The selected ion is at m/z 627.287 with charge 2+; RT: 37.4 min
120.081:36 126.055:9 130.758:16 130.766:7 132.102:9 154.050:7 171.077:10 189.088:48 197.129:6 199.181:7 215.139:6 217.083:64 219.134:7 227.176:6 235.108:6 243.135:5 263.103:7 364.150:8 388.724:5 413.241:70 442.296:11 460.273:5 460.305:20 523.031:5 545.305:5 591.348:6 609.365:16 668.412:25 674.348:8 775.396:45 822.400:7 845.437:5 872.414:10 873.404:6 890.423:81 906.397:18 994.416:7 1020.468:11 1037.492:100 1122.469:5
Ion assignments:
y1 +L: 132.10
y4 +REQ: 545.31
y5 +E: 674.35
y6 +T: 775.40
y7 +D: 890.42
y8 +F: 1037.49
b2 +SE: 217.08
b3 +F: 364.15
b8: 994.42
b9 +Q: 1122.47
y2-NH3: 243.14
y7-H2O: 872.41
y7-NH3: 873.40
y8-NH3: 1020.47
a2: 189.09
internal FD-CO: 235.11
internal FD: 263.10
F immonium: 120.08
Peptide: SEFDTEREQL, probability 0.99
PTMs: none
Elemental formula: C52H80N14O22
Bond coverage: 7 of 9
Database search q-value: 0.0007
Organism: Homo sapiens
Residues whose order the peaks leave open: S1-E2, R7-E8

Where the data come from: Sample organism: Homo sapiens. The study profiles MHC class I-presented peptides of human induced pluripotent stem cells to find pluripotency-associated peptides that could serve as shared tumor-specific antigens. Three iPSC lines were analysed either untreated or after interferon gamma treatment to raise MHC-I levels, each in two technical injections. Recorded for this sample: strain: hiPSC22; material: cells; treatment: interferon gamma; dose: 40 ng/mL; time: 72 hours; extract: MHC class I immunoprecipitation (W6/32). The peptides under study were measured in the absence of a protease digestion step. The peptides were measured on Q Exactive HF.